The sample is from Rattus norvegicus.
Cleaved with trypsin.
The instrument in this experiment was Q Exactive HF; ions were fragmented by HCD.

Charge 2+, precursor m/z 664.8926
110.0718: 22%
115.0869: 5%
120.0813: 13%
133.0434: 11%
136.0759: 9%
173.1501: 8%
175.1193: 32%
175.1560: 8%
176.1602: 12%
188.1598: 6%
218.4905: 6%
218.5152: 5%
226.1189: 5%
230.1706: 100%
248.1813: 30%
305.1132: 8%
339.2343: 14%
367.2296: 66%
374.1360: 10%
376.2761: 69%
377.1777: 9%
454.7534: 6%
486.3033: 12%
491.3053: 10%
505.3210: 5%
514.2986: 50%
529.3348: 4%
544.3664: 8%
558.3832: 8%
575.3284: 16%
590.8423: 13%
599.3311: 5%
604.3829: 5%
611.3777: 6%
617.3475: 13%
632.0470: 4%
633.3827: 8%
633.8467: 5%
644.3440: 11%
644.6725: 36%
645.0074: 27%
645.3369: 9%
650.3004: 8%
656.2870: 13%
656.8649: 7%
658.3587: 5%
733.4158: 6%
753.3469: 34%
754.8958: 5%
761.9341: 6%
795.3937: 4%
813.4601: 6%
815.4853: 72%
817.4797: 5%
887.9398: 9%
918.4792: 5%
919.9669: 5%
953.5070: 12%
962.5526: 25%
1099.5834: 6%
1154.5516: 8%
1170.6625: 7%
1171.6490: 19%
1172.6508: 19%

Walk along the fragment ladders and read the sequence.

For precursor m/z 664.8926 and charge 2+: neutral mass 1327.771 Da.

y ladder as read from the C-terminus, with water plus a proton (19.018) as the base:
y1 376.2761: +357.2583 = K(+229.16)
y2 491.3053: +115.0292 = D
y3 604.3829: +113.0776 = L/I
y5 815.4853: +211.1024 = a gap (could be N + P, in either order)
y6 962.5526: +147.0673 = F
Subtract the last y ion from the whole peptide (MH+): 366.23 = H with the terminal +229.16

Starting from a proton (1.007), the b series reads from the N-terminus:
b1 367.2296: +366.2223 = H with the terminal +229.16
b2 514.2986: +147.0690 = F
b? 953.5070: +439.2084 = a gap (residues unknown)
Difference between MH+ less water and the last b ion: 357.26 = K(+229.16)

What the steps support is (tmt)-HF{211.1024}LDK(tmt); they leave the rest open. L stands for leucine or isoleucine, which have the same mass.

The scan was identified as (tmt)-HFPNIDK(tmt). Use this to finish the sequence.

211.1024 = PN (calculated 211.096)
Peptide mass: 1327.765 Da (calculated).

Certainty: high
Peaks accounted for: y1 376.2761; y2 491.3053; y3 604.3829; y5 815.4853; y6 962.5526; b1 367.2296; b2 514.2986; b6 953.5070; a1 339.2343; a2 486.3033; immonium H 110.0718; immonium F 120.0813; cleaved tag 230.1706